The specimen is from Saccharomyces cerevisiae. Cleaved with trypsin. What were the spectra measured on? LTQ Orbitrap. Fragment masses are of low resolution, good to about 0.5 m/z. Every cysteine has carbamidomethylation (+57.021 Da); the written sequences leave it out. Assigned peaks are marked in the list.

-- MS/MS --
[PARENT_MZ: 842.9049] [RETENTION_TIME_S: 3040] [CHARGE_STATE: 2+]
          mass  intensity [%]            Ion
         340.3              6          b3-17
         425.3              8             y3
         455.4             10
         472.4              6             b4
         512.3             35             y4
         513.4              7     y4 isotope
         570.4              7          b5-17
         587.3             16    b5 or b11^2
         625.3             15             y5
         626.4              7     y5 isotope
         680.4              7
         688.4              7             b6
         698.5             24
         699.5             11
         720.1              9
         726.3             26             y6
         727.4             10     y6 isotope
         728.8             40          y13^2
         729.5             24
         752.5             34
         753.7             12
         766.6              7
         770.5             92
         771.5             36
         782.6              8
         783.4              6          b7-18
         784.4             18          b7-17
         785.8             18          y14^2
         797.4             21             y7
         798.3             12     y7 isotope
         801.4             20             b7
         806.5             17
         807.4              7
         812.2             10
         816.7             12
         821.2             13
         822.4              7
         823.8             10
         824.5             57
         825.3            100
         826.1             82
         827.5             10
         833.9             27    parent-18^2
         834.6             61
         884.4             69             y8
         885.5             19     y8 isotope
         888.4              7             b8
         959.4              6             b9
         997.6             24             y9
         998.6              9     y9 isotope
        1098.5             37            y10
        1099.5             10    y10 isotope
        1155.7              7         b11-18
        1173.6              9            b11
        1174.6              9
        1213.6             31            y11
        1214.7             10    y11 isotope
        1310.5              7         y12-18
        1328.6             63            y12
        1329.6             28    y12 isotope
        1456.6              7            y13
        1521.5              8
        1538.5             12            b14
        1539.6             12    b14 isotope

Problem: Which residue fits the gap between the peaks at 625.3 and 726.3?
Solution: Peak-to-peak difference 101.0; matches threonine (T), residue mass 101.0.

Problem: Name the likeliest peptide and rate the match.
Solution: NNKDDTISATISYDK (99%)

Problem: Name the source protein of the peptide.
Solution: Probable 1,3-beta-glucanosyltransferase GAS3 (GAS3, Q03655), residues 427 to 441.

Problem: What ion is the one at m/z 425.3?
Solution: Identity of m/z 425.3: y3 - the last 3 residues (YDK), charge 1+.

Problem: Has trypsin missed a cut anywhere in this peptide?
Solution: No cut occurred after K3, so the count is 1.

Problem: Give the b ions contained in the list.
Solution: b4, b6, b7, b8, b9, b11 and b14.